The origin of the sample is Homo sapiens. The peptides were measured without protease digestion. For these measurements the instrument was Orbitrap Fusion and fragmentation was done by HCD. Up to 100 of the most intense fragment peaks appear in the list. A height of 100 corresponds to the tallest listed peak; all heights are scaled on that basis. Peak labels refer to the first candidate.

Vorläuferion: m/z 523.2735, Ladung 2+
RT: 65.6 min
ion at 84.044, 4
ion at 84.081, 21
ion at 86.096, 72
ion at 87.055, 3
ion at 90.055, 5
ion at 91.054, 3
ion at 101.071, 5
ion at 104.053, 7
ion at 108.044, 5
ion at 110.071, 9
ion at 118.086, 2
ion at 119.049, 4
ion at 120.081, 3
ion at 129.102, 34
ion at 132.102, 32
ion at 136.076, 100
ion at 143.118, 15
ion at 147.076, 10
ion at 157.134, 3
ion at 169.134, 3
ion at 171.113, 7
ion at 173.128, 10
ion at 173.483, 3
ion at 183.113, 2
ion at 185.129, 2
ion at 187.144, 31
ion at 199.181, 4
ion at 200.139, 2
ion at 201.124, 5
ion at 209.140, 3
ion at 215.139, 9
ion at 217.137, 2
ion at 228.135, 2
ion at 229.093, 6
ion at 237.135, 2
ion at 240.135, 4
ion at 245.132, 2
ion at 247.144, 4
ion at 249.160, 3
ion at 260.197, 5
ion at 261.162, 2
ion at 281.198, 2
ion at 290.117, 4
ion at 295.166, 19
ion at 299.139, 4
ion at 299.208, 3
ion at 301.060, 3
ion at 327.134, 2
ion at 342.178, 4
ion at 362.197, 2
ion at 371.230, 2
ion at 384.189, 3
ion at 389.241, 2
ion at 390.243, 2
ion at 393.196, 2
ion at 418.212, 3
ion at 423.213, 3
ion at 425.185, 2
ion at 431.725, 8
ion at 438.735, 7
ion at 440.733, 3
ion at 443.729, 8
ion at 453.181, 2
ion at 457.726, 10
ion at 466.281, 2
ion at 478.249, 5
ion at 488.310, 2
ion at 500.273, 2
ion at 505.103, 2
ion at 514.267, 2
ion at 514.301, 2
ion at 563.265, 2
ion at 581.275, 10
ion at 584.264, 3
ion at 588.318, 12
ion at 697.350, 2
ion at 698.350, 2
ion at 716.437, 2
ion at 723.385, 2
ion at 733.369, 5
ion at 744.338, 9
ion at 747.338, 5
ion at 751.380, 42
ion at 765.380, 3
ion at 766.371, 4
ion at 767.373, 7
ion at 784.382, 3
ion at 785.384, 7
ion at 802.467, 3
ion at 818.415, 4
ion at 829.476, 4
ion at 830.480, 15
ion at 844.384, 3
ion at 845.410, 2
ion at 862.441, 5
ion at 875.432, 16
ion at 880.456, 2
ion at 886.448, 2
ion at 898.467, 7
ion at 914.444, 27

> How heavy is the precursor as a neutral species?
Using (m/z − 1.00728) × 2, the mass is 1044.532 Da.

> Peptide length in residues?
A total of 9 residues.

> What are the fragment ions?
ion	m/z
imm Y	136.076
imm L/I	86.096
b7	751.380
y1	132.102
b8	914.444
imm K-NH3	84.081
y2	295.166
y7	875.432
a2	143.118
b6	588.318
b8^2	457.726
b2	171.113
imm M	104.053
y6	747.338
b7-H2O	733.369
int(YY-CO)	299.139
int(TGM)	290.117
int(KTGM)	418.212
b3	299.208
parent-H2O^2	514.267
int(TGMY)	453.181
int(YY)	327.134
a7	723.385
a8	886.448
b3-H2O	281.198

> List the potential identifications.
#1 GLKTGMYYL	98%

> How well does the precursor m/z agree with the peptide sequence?
The error is +1.0 ppm, given a calculated m/z of 523.2730.